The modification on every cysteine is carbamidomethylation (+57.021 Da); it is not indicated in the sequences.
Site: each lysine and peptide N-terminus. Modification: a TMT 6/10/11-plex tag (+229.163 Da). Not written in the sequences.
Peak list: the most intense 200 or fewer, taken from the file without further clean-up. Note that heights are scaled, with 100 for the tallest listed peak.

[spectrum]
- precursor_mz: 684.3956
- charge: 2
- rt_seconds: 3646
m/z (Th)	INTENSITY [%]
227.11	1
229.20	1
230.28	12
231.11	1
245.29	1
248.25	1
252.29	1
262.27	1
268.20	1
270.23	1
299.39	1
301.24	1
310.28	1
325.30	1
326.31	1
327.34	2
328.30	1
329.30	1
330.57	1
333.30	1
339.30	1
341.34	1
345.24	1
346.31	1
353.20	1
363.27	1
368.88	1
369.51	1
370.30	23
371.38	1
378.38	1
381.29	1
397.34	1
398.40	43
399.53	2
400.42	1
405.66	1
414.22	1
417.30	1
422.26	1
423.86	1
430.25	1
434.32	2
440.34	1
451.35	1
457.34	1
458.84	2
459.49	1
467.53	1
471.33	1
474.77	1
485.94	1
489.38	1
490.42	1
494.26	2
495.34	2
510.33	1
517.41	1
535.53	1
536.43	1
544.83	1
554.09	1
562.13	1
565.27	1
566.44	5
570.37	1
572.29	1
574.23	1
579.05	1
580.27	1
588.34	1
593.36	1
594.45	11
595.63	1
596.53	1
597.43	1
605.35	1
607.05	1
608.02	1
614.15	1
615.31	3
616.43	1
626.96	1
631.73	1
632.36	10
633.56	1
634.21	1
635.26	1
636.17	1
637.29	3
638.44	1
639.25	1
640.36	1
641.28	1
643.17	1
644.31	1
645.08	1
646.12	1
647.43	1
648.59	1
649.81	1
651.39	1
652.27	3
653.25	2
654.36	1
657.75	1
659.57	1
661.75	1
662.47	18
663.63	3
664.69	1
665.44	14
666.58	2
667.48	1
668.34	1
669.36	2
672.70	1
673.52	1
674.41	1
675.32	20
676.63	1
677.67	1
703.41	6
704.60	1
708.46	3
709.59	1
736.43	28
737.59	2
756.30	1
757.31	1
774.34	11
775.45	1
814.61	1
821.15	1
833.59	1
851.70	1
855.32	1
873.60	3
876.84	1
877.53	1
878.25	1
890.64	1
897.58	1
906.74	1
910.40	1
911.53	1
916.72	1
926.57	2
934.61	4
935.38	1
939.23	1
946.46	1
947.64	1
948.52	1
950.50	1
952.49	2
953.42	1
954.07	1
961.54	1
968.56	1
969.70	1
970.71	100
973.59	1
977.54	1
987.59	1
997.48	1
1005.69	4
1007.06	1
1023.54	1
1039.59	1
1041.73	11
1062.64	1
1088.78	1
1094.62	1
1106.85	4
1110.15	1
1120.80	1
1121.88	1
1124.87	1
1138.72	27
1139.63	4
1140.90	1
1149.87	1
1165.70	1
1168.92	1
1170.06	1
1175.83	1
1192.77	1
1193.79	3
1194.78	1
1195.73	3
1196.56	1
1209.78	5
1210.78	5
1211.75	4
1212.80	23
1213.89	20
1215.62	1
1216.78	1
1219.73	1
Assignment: PAPVAAPTATSR
P(correct): 99%
Mods: only the fixed ones
Calculated monoisotopic mass: 1366.7772 Da
Precursor error: -0.4 ppm
Share of listed intensity explained: 60%
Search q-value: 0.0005
From protein: Narbonolide/10-deoxymethynolide synthase PikA1 (PAPYR_8948, A0ABQ8U9J5)
Position in protein: 2812-2823
Species: Paratrimastix pyriformis
Precursor neutral mass: 1366.777 Da
Stretches of unproven order: P7-T8
Peak annotations: 632.36 [y6]; 703.41 [y7 +A]; 774.34 [y8 +A]; 873.60 [y9 +V]; 970.71 [y10 +P]; 1041.73 [y11 +A]; 327.34 [b1 +P]; 398.40 [b2 +A]; 495.34 [b3 +P]; 594.45 [b4 +V]; 665.44 [b5 +A]; 736.43 [b6 +A]; 934.61 [b8 +PT]; 1005.69 [b9 +A]; 1106.85 [b10 +T]; 1193.79 [b11 +S]; 615.31 [y6-17]; 370.30 [a2]; 566.44 [a4]; 637.29 [a5]; 708.46 [a6]; 675.32 [precursor-18^2]; 399.53 [b2 M+1]; 595.63 [b4 M+1]; 616.43 [y6-17 M+1]; 666.58 [b5 M+1]; 704.60 [y7 M+1]; 737.59 [b6 M+1]; 775.45 [y8 M+1]; 1194.78 [b11 M+1]

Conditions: The sample under study is from Paratrimastix pyriformis. Recorded for this sample: material: cells; tmt channels: differential centrifugation subcellular fractions (LOPIT). enzyme=trypsin. The fragmentation method was CID, and the measurements were made on Orbitrap Fusion. Expect fragment mass errors of up to 0.5 m/z.